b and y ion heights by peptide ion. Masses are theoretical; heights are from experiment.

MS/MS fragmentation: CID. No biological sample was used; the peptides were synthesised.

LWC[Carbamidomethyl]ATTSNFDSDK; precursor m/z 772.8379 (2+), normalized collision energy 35
262.14/0.02 <y2>;300.17/0.31 <b2>
349.17/0.09 <y3>;363.16/0.01 <y6^2>
406.67/0.01 <y7^2>;457.20/0.01 <y8^2>
460.20/0.30 <b3>;464.20/0.12 <y4>
507.72/0.01 <y9^2>;531.24/0.12 <b4>
543.24/0.01 <y10^2>;611.27/0.11 <y5>
623.26/0.19 <y11^2>;632.29/0.11 <b5>
716.30/0.26 <y12^2>;725.31/0.24 <y6>
733.33/0.11 <b6>;812.34/0.47 <y7>
820.37/0.04 <b7>;913.39/0.53 <y8>
934.41/0.03 <b8>;1014.44/0.66 <y9>
1081.48/0.06 <b9>;1085.47/0.63 <y10>
1196.50/0.07 <b10>;1245.51/1.00 <y11>
1283.54/0.02 <b11>;1398.56/0.04 <b12>
1431.58/0.01 <y12>

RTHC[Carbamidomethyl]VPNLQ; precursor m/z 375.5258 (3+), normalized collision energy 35
147.08/0.23 <y1>;198.11/0.01 <b3^2>
258.16/0.01 <b2>;260.16/0.07 <y2>
278.13/0.01 <b4^2>;327.66/0.08 <b5^2>
376.19/0.01 <b6^2>;395.21/0.01 <b3>
433.21/0.43 <b7^2>;434.21/0.27 <y7^2>
484.73/0.01 <y8^2>;489.75/1.00 <b8^2>
555.25/0.02 <b4>;570.32/0.01 <y5>
654.31/0.05 <b5>;730.36/0.01 <y6>
751.37/0.01 <b6>;865.41/0.01 <b7>
867.41/0.01 <y7>

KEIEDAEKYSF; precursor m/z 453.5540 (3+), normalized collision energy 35
166.09/0.17 <y1>;186.12/0.01 <b3^2>
250.64/0.02 <b4^2>;253.12/0.05 <y2>
258.14/0.01 <b2>;308.15/0.05 <b5^2>
337.16/0.06 <y5^2>;343.67/0.13 <b6^2>
371.23/0.12 <b3>;372.68/0.11 <y6^2>
408.19/0.08 <b7^2>;416.18/0.03 <y3>
430.20/0.08 <y7^2>;472.24/0.02 <b8^2>
494.72/0.01 <y8^2>;500.27/0.08 <b4>
544.28/0.22 <y4>;551.26/0.01 <y9^2>
553.77/0.10 <b9^2>;597.29/1.00 <b10^2>
615.30/0.20 <b5>;673.32/0.24 <y5>
686.34/0.08 <b6>;744.36/0.02 <y6>
815.38/0.02 <b7>;859.38/0.01 <y7>
943.47/0.01 <b8>;988.43/0.01 <y8>

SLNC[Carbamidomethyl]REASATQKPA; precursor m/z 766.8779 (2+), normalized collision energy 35
315.17/0.06 <b3>;315.20/0.06 <y3>
416.19/0.03 <b7^2>;443.26/0.02 <y4>
451.73/0.02 <y9^2>;459.71/0.02 <b8^2>
475.20/0.01 <b4>;495.23/0.04 <b9^2>
544.31/0.12 <y5>;545.75/0.15 <b10^2>
609.78/0.18 <b11^2>;609.80/0.18 <y11^2>
615.35/0.07 <y6>;631.30/0.10 <b5>
666.82/0.14 <y12^2>;673.83/0.25 <b12^2>
702.38/0.12 <y7>;722.35/0.45 <b13^2>
723.36/0.27 <y13^2>;760.34/0.05 <b6>
831.38/0.45 <b7>;902.46/0.06 <y9>
918.41/0.29 <b8>;989.45/0.49 <b9>
1058.56/0.02 <y10>;1090.49/0.45 <b10>
1218.55/1.00 <b11>;1218.59/1.00 <y11>
1332.63/0.02 <y12>;1346.65/0.33 <b12>